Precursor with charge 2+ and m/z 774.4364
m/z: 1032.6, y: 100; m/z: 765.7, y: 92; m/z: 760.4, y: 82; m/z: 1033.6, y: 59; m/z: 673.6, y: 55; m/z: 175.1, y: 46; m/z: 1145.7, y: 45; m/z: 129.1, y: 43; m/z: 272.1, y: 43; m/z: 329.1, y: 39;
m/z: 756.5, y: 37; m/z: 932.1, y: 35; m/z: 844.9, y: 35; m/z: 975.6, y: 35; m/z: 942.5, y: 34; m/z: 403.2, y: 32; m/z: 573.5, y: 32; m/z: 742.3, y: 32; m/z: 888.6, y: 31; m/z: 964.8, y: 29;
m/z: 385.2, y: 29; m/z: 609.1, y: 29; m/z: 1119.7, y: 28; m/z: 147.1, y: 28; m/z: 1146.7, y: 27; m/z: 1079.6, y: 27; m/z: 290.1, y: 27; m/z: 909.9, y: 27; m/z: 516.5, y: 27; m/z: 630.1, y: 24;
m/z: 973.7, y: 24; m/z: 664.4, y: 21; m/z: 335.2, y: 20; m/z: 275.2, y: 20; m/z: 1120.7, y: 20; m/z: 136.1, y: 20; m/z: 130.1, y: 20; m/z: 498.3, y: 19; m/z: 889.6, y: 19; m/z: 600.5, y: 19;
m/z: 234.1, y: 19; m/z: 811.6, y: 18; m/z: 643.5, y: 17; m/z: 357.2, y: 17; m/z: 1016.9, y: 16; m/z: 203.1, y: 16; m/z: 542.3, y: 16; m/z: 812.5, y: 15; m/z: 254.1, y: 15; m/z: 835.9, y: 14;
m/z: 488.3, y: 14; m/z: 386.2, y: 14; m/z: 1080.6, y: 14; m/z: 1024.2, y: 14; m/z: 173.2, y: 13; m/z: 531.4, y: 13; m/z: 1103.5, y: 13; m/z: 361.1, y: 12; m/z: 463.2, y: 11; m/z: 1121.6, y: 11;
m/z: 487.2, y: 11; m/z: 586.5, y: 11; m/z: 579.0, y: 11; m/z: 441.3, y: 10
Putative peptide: TTSLLGSKPSLQTSK (99%)
Elemental formula: C66H118N18O24 | Calculated monoisotopic mass: 1546.8566 Da | Mass error: +1.0 ppm | Share of listed intensity explained: 56% | Bonds covered: 11 of 14 | Protein: Serine/threonine-protein kinase LMTK2 (Lmtk2, Q3TYD6) | Protein positions: 1401-1415 | Taxon: Mus musculus | Precursor neutral mass: 1546.858 Da | Order taken from the database: P9-L11
Peak annotations: y10 (1032.6) | prec-H2O(2+) (765.7) | y7 (760.4) | y10 M+1 (1033.6) | y13(2+) (673.6) | a2 (175.1) | y11 (1145.7) | y1-H2O (129.1) | b3-H2O (272.1) | y9 (975.6) | b4 (403.2) | y11(2+) or b6 (573.5) | y8 (888.6) | b4-H2O (385.2) | y1 (147.1) | y11 M+1 (1146.7) | b3 (290.1) | b5 (516.5) | y12(2+) (630.1) | y3 (335.2) | b5-H2O (498.3) | y8 M+1 (889.6) | y2 (234.1) | b2 (203.1) | y9(2+) or a5 (488.3) | y4 (463.2)

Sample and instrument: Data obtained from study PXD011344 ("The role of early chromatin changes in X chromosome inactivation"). This one is from Mus musculus. Sample conditions: strain: TX1072 female embryonic stem cell line or derived clone; material: embryonic stem cell nuclear extract; extract: anti-FLAG immunoprecipitation, on-bead digest. Proteins were subjected to digestion with trypsin. The instrument in this experiment was Orbitrap Fusion; ions were fragmented by HCD. Fragment m/z values are accurate only to about 0.5.